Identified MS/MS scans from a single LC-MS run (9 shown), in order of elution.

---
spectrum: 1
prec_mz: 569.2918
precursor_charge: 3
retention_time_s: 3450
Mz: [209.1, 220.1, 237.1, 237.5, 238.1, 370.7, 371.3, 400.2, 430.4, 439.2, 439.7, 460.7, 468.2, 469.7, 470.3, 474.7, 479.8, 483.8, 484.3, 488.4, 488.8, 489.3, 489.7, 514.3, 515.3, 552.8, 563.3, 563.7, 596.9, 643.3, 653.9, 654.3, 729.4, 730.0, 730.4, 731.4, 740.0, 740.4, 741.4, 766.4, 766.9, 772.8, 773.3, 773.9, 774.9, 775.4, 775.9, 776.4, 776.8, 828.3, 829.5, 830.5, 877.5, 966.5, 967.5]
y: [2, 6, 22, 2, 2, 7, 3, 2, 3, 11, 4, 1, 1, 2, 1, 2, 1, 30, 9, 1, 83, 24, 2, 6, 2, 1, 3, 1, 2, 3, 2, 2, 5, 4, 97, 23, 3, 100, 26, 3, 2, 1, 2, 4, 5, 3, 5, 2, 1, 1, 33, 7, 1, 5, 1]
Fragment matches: y4 514.3 | y5 643.3 | y6 740.4 | y6(2+) 370.7 | y7(2+) 439.2 | y8(2+) 488.8 | b3 730.4 | b4 829.5 | b5 966.5 | b5(2+) 483.8 | b7(2+) 596.9 | b10(2+) 766.4 | y7-H2O(2+) 430.4 | y4 iso1 515.3 | b3 iso1 731.4 | y6 iso1 741.4 | b4 iso1 830.5 | b5 iso1 967.5
Peptide call: (tmtpro)-YFDVHPENPQR
Match probability: 99%
Calculated monoisotopic mass: 1704.8545 Da | Precursor error: -0.5 ppm | Intensity explained: 77% | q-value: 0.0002 | Observed mass: 1704.854 Da

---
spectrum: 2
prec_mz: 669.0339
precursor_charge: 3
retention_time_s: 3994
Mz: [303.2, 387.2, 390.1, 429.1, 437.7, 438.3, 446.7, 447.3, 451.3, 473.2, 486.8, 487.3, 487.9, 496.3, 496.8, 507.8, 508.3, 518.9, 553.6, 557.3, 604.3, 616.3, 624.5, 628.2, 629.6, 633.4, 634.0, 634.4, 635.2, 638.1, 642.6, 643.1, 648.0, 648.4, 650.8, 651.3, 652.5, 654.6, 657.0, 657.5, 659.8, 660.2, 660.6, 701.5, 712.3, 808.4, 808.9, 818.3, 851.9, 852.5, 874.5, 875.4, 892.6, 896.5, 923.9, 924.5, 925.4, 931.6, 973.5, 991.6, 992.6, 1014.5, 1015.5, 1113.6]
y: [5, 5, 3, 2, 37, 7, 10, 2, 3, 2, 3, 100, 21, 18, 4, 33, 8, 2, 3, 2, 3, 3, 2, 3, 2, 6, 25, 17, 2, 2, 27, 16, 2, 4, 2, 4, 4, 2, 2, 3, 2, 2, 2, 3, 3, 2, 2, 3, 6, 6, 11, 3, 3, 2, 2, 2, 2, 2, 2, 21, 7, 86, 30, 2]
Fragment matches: y3 303.2 | y4 390.1 | y6 604.3 | y8 818.3 | y10 1014.5 | y10(2+) 507.8 | y11 1113.6 | y11(2+) 557.3 | b4 633.4 | b7 892.6 | b7(2+) 446.7 | b8 991.6 | b8(2+) 496.3 | b12(2+) 701.5 | b15(2+) 851.9 | y13-H2O(2+) 634.4 | b2-H2O 487.3 | b7-H2O 874.5 | b8-H2O 973.5 | b11-H2O(2+) or y13(2+) 643.1 | b7-H2O iso1 875.4 | b8 iso1 992.6 | y10 iso1 1015.5
Peptide call: (tmtpro)-VTGASATVPVDVDVSGAR
Match probability: 90%
Calculated monoisotopic mass: 2004.0812 Da | Precursor error: -0.7 ppm | Intensity explained: 64% | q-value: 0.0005 | Organism: Streptomyces formicae | Observed mass: 2004.080 Da

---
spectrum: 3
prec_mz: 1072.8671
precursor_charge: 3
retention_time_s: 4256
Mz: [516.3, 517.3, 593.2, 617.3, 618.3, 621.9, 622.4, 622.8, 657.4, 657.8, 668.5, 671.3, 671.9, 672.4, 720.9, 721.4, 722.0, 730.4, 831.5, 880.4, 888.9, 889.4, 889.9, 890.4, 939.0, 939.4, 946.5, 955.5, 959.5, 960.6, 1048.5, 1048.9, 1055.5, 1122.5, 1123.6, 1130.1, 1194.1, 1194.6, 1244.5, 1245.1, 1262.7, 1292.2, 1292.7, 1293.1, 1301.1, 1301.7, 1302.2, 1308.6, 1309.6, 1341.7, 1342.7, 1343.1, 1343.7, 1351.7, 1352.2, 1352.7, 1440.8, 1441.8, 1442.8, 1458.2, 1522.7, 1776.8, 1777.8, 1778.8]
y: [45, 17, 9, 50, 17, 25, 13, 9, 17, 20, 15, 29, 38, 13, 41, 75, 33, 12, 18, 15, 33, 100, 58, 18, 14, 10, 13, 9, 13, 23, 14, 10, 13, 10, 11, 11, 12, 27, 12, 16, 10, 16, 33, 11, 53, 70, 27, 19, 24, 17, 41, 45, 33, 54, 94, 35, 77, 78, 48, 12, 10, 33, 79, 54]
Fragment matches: y4 516.3 | y5 617.3 | y6 730.4 | y7 831.5 | y8 959.5 | y9 1122.5 | y11 1308.6 | y16 1776.8 | y16(2+) 888.9 | b3 668.5 | b9(2+) 621.9 | b10 1341.7 | b10(2+) 671.3 | b11 1440.8 | b11(2+) 720.9 | b16(2+) 955.5 | b18(2+) 1048.5 | b20(2+) 1194.1 | b21(2+) 1244.5 | b22(2+) 1301.1 | y4 iso1 517.3 | y5 iso1 618.3 | b11 iso1 1441.8
Peptide call: (tmtpro)-HLIANGC(cam)DGVVPNGSLGEYQTLTPDER
Match probability: 90%
Calculated monoisotopic mass: 3215.5842 Da | Precursor error: -1.5 ppm | Intensity explained: 34% | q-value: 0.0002 | Organism: Streptomyces formicae | Observed mass: 3215.579 Da

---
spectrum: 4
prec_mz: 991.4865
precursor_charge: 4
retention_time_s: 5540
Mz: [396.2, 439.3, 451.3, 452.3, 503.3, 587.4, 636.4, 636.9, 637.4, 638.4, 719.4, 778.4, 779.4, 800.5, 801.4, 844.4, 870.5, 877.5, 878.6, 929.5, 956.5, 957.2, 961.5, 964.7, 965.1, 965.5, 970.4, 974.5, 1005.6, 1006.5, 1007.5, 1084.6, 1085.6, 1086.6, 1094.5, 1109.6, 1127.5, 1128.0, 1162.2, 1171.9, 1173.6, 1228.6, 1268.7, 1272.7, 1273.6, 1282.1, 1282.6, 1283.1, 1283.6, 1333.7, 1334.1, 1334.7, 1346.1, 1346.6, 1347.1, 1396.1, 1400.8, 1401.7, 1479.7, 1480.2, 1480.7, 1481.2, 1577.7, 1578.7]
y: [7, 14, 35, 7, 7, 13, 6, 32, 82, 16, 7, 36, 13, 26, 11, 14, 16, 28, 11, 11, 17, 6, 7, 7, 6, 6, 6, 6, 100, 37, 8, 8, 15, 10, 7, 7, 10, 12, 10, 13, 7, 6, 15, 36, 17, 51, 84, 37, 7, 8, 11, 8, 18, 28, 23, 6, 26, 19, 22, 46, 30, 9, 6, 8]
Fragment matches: y1 451.3 | y2 637.4 | y3 800.5 | y4 929.5 | y7(2+) 636.4 | y19(2+) 1282.6 | y20(2+) 1346.1 | y23(2+) 1479.7 | b5 778.4 | b6 877.5 | b6(2+) 439.3 | b7 1005.6 | b7(2+) 503.3 | b9 1173.6 | b9(2+) 587.4 | b10 1272.7 | b11 1400.8 | b23(2+) 1347.1 | b8-H2O 1084.6 | y6 or b8-NH3 1085.6 | y1 iso1 452.3 | y2 iso1 638.4 | b5 iso1 779.4 | y3 iso1 801.4 | b6 iso1 878.6 | b7 iso1 1006.5 | b10 iso1 1273.6 | b11 iso1 1401.7
Peptide call: (tmtpro)-ADGTEVQPAVQPEEFTTQGDAESWVGEYWK(tmtpro)
Match probability: 90%
Calculated monoisotopic mass: 3961.9143 Da | Precursor error: +0.6 ppm | Intensity explained: 60% | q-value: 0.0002 | Organism: Streptomyces formicae | Observed mass: 3961.917 Da

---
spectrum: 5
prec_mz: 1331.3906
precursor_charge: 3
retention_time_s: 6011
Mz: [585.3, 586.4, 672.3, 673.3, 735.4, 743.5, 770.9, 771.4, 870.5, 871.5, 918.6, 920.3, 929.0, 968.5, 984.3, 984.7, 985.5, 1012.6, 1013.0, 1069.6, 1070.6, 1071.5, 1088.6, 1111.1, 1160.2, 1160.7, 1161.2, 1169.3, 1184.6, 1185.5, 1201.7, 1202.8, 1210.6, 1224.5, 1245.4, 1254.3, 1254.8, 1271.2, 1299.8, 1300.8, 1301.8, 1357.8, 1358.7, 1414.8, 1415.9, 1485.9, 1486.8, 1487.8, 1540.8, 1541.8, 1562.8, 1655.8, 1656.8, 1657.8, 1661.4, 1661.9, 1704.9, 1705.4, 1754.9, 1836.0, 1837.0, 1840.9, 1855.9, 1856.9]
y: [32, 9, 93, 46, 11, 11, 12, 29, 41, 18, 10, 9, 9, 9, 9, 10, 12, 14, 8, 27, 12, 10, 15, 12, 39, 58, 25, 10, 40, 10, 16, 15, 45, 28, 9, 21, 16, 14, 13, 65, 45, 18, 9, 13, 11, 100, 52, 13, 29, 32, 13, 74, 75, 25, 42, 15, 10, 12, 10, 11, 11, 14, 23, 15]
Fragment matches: y6 585.3 | y7 672.3 | y8 771.4 | y9 870.5 | y12 1184.6 | y13 1299.8 | y16 1540.8 | y16(2+) 770.9 | y17 1655.8 | y18 1754.9 | y19 1855.9 | y20(2+) 985.5 | y26(2+) 1254.3 | b7 918.6 | b9 1088.6 | b10 1201.7 | b11 1300.8 | b12 1357.8 | b13 1414.8 | b14 1485.9 | b14(2+) 743.5 | b20(2+) 1012.6 | b23(2+) 1169.3 | b33(2+) 1661.4 | b23-H2O(2+) 1160.2 | y6 iso1 586.4 | y7 iso1 673.3 | y9 iso1 871.5 | y12 iso1 1185.5 | b10 iso1 1202.8 | b11 iso1 1301.8 | b12 iso1 1358.7 | b13 iso1 1415.9 | b14 iso1 1486.8 | y16 iso1 1541.8 | y17 iso1 1656.8 | y19 iso1 1856.9
Peptide call: (tmtpro)-AAGVDTVGLLVGGAPTGVALITVDPSGDNSIVVSPGANAR
Match probability: 90%
Calculated monoisotopic mass: 3991.1551 Da | Precursor error: -1.3 ppm | Intensity explained: 72% | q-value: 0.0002 | Organism: Streptomyces formicae | Observed mass: 3991.150 Da

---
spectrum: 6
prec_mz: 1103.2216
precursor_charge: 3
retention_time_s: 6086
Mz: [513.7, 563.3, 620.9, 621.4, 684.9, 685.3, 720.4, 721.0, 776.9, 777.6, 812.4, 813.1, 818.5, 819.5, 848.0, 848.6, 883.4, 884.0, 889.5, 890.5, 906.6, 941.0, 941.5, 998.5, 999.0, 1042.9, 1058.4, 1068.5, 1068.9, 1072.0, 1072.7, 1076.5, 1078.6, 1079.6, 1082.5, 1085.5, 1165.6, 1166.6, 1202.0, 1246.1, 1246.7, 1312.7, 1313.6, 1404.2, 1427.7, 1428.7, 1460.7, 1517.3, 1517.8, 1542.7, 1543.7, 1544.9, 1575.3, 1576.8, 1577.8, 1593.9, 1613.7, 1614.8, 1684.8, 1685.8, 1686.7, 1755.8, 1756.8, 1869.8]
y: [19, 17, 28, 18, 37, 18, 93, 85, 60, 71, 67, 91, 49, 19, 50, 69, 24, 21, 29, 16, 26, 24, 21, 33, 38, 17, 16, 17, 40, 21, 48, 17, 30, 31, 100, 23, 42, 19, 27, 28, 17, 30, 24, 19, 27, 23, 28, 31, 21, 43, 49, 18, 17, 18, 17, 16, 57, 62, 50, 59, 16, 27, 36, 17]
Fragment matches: y7 906.6 | y9 1078.6 | y10 1165.6 | y11 1312.7 | y12 1427.7 | y13 1542.7 | y14 1613.7 | y15 1684.8 | y16 1755.8 | y23(2+) 1246.1 | b5 818.5 | b6 889.5 | b7(2+) 513.7 | b8(2+) 563.3 | b9(2+) 620.9 | b10(2+) 684.9 | b11(2+) 720.4 | b12(2+) 776.9 | b13(2+) 812.4 | b14(2+) 848.0 | b15(2+) 883.4 | b16(2+) 941.0 | b17(2+) 998.5 | b18(2+) 1072.0 | b21(2+) 1202.0 | b25(2+) 1460.7 | b5 iso1 819.5 | b6 iso1 890.5 | y10 iso1 1166.6 | y11 iso1 1313.6 | y12 iso1 1428.7 | y13 iso1 1543.7 | y14 iso1 1614.8 | y15 iso1 1685.8
Peptide call: (tmtpro)-EVLGDAHVDQALAAADDFSGDFQELITR
Match probability: 99%
Calculated monoisotopic mass: 3306.6329 Da | Precursor error: +3.0 ppm | Intensity explained: 56% | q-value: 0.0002 | Organism: Streptomyces formicae | Observed mass: 3306.643 Da

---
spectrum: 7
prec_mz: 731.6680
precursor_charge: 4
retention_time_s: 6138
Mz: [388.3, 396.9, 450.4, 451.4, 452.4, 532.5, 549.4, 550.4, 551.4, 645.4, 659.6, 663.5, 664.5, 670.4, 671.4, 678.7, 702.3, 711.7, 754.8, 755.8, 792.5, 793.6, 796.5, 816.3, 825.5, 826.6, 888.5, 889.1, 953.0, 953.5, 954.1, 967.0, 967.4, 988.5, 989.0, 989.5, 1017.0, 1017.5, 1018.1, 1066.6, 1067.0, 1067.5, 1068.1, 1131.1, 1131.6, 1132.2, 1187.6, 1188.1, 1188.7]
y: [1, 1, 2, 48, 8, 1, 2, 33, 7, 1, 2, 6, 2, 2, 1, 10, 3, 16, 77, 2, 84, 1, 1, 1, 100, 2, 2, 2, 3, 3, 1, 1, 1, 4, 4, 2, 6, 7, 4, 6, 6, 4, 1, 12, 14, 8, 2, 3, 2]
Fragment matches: y1 451.4 | y2 550.4 | y3 663.5 | y4 792.5 | b3 670.4 | b6 953.5 | b15(2+) 953.0 | b16(2+) 988.5 | b17(2+) 1017.5 | b17(3+) 678.7 | b18(2+) 1066.6 | b18(3+) 711.7 | b19(2+) 1131.1 | b19(3+) 754.8 | b20(2+) 1187.6 | b21(3+) 825.5 | y1 iso1 452.4 | y2 iso1 551.4 | y3 iso1 664.5 | b3 iso1 671.4 | y4 iso1 793.6
Peptide call: (tmtpro)-HDIPEGVIGLVHGFEAGVELVK(tmtpro)
Match probability: 90%
Calculated monoisotopic mass: 2922.6464 Da | Precursor error: -1.2 ppm | Intensity explained: 84% | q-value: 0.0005 | Organism: Streptomyces formicae | Observed mass: 2922.643 Da

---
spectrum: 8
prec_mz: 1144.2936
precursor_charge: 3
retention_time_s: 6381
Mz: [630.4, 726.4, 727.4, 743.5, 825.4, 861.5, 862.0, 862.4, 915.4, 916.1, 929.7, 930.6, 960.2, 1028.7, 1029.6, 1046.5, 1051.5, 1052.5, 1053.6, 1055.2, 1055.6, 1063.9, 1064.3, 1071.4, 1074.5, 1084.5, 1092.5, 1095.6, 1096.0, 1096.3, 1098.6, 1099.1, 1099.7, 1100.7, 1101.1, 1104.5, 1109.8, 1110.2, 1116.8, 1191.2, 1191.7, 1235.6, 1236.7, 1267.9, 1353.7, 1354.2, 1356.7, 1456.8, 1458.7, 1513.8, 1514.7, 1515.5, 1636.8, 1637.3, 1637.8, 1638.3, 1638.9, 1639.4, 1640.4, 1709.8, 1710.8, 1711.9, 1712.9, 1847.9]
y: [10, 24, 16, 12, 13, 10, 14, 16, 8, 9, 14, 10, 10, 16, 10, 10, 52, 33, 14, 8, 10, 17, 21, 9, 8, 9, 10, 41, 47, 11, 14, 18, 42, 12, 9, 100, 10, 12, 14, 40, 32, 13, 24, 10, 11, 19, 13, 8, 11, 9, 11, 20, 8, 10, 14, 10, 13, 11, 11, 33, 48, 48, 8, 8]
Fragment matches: y5 726.4 | y6 825.4 | y8 1051.5 | y10 1235.6 | y12 1513.8 | y14 1709.8 | y27(2+) 1514.7 | b3 630.4 | b4 743.5 | b6 929.7 | b7 1028.7 | b8 1099.7 | b11 1356.7 | b14(2+) 861.5 | b18(2+) 1099.1 | b23(2+) 1353.7 | b6 iso1 930.6 | b7 iso1 1029.6 | y8 iso1 1052.5 | b8 iso1 1100.7
Peptide call: (tmtpro)-VILLGEVASVAVEHPVYDALPEVPYQYR
Match probability: 90%
Calculated monoisotopic mass: 3429.8509 Da | Precursor error: +2.4 ppm | Intensity explained: 32% | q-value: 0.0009 | Organism: Streptomyces formicae | Observed mass: 3429.859 Da

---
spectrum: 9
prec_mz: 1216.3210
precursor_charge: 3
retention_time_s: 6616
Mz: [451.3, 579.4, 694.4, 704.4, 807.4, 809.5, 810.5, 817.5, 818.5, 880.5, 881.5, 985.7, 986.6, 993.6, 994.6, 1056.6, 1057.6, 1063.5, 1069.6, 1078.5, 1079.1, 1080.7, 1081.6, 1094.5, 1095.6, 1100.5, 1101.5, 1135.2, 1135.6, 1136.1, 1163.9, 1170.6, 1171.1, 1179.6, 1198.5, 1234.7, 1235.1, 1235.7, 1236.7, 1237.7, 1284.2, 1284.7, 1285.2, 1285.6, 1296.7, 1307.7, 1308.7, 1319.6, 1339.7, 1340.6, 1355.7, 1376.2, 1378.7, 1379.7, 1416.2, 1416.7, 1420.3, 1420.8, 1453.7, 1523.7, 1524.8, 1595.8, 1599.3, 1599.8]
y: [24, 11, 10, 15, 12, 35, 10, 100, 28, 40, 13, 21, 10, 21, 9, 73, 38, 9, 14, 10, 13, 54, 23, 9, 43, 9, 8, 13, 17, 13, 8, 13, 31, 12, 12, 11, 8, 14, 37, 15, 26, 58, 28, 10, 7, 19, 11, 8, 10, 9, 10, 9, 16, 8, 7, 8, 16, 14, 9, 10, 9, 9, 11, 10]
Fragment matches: y1 451.3 | y3 579.4 | y4 694.4 | y5 809.5 | y6 880.5 | y7 993.6 | y8 1080.7 | y9 1179.6 | y10 1236.7 | y11 1307.7 | y12 1378.7 | y23(2+) 1296.7 | y26(2+) 1416.2 | b5 704.4 | b6 817.5 | b9 1056.6 | b19(2+) 1078.5 | b20(2+) 1135.2 | b21(2+) 1170.6 | b23(2+) 1234.7 | b24(2+) 1284.2 | y8-NH3 1063.5 | b19-H2O(2+) 1069.6 | b8 or b17(2+) 985.7 | y5 iso1 810.5 | b6 iso1 818.5 | y6 iso1 881.5 | y7 iso1 994.6 | b9 iso1 1057.6 | y8 iso1 1081.6 | y10 iso1 1237.7 | y11 iso1 1308.7 | y12 iso1 1379.7
Peptide call: (tmtpro)-AGGTLLPAAPGTETEWLDALAAGVSLADDGAK(tmtpro)
Match probability: 90%
Calculated monoisotopic mass: 3645.9387 Da | Precursor error: +0.7 ppm | Intensity explained: 63% | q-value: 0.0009 | Organism: Streptomyces formicae | Observed mass: 3645.941 Da

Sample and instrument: The sample comes from Streptomyces formicae. enzyme=trypsin. MS2 spectra: CID, acquired on Orbitrap Eclipse. Fragment tolerance: 0.5 m/z.